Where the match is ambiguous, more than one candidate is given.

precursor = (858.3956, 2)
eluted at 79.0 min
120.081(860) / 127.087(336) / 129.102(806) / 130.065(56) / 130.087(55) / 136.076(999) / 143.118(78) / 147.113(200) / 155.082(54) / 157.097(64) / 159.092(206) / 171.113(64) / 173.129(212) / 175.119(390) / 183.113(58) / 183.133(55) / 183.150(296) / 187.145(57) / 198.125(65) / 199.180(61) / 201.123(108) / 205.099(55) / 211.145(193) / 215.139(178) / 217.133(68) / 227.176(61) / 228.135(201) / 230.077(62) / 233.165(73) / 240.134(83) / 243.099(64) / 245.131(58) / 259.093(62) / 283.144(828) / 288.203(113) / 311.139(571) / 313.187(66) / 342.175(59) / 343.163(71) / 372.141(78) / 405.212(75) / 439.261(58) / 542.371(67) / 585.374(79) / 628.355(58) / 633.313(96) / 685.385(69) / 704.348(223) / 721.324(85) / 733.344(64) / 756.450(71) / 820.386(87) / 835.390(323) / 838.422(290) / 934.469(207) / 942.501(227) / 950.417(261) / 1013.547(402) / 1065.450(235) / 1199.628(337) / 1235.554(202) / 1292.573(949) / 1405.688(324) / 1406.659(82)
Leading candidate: YFIGGLDDMAGWTNR [confident]
Formula: C77H110N20O23S; Theoretical neutral mass: 1714.7773 Da; Precursor error: -0.4 ppm; Explained intensity: 51%; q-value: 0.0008; Protein's organism: Dreissena polymorpha; Observed mass: 1714.777 Da; Order not shown by the fragments: Y1-F2, G5-L6, G11-N14
Annotation:
120.08 imm(F)
136.08 imm(Y)
143.12 internal IG-CO
159.09 imm(W)
171.11 internal IG
175.12 y1+
228.14 internal IGG
283.14 a2+
311.14 b2+
343.16 internal GGLD
633.31 y5+
704.35 y6+
835.39 y7+
950.42 y8+
1065.45 y9+
1235.55 y11+
1292.57 y12+

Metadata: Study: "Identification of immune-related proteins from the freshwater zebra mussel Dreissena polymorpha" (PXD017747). The sample was prepared from Dreissena polymorpha. The protein sample was treated with trypsin for digestion. Data acquired on Q Exactive HF.